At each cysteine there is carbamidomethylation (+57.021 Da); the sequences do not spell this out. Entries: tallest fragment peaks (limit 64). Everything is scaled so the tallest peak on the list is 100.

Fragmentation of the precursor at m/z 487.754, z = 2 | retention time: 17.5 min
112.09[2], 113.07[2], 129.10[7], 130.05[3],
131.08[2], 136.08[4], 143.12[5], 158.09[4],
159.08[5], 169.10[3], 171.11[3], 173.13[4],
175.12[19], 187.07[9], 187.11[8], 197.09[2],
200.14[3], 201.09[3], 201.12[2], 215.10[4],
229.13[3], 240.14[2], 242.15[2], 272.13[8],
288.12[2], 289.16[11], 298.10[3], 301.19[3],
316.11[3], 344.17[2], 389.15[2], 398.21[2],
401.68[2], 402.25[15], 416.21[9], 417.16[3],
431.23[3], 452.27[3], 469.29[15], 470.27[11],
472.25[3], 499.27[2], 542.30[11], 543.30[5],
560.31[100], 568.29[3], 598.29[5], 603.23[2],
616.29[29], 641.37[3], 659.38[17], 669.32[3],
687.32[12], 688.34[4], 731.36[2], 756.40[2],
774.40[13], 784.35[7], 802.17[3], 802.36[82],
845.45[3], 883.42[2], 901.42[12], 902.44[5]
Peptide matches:
- EADVASLNR, good
Modifications: none | Chemical formula: C39H67N13O16 | Matched intensity: 50% | Bond coverage: 7 of 8 | Neutral mass: 973.493 Da | Specificity: one end was not made by the enzyme | Stretches of unproven order: A5-S6
Fragment annotation:
y1	175.12
y2	289.16
y3	402.25
y5	560.31
y6	659.38
y7	774.40
y8	845.45
b2	201.09
b3	316.11
y1-NH3	158.09
y2-NH3	272.13
y4-NH3	472.25
y5-H2O	542.30
y6-H2O	641.37
y7-H2O	756.40
b3-H2O	298.10
a3	288.12
int(AS-CO)	131.08
int(VA-CO)	143.12
int(AS)	159.08
int(VA)	171.11
int(SL-CO)	173.13
int(AD)	187.07
int(DV-CO)	187.11
int(SL)	201.12
int(DV)	215.10
imm(R-NH3)	112.09

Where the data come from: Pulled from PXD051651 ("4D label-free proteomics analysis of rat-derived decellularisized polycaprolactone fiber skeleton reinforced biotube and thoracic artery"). Species: Rattus norvegicus. The sample: material: decellularized polycaprolactone fiber reinforced biotube. The proteins had been digested by trypsin. For these measurements the instrument was Orbitrap Fusion and fragmentation was done by HCD.